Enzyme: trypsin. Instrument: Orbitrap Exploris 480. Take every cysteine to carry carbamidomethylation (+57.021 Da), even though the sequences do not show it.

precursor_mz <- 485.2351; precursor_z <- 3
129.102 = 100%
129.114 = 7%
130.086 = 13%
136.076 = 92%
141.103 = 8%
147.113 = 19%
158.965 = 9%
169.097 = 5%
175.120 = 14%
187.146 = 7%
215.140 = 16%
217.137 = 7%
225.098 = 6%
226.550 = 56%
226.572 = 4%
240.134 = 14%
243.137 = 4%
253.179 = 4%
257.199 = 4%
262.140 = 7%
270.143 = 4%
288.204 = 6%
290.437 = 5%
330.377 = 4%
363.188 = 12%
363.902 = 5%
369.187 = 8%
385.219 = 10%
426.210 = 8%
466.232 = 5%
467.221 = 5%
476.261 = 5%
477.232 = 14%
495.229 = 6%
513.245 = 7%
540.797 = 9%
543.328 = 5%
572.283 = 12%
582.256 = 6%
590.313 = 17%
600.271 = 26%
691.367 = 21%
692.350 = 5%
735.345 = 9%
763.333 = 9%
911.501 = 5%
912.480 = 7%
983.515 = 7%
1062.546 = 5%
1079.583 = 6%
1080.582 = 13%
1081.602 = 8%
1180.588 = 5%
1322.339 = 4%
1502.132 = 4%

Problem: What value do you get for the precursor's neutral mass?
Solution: 1452.683 Da, where the mass equals 3 times (m/z − 1.00728).

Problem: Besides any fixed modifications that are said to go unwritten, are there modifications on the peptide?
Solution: The answer is no.

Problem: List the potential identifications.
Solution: RPDGSSYTLNTDK
Reliability: 0.99

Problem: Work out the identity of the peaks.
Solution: y1 +K (147.113) | y2 +D (262.140) | y3 +T (363.188) | y4 +N (477.232) | y5 +L (590.313) | y6 +T (691.367) | b3 +RPD (369.187) | b4 +G (426.210) | b5 +S (513.245) | b6 +S (600.271) | b7 +Y (763.333) | y1-H2O (129.102) | y1-NH3 (130.086) | b5-H2O (495.229) | b6-H2O (582.256) | a1 (129.114) | a6 (572.283) | a7 (735.345) | immonium Y (136.076)

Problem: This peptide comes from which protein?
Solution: Glutathione reductase (DAEQUDRAFT_725851, A0A165R2J1, Daedalea quercina), residues 137 to 149; the same sequence is also encoded elsewhere (other genes: 1).

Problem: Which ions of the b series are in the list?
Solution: b3, b4, b5, b6 and b7.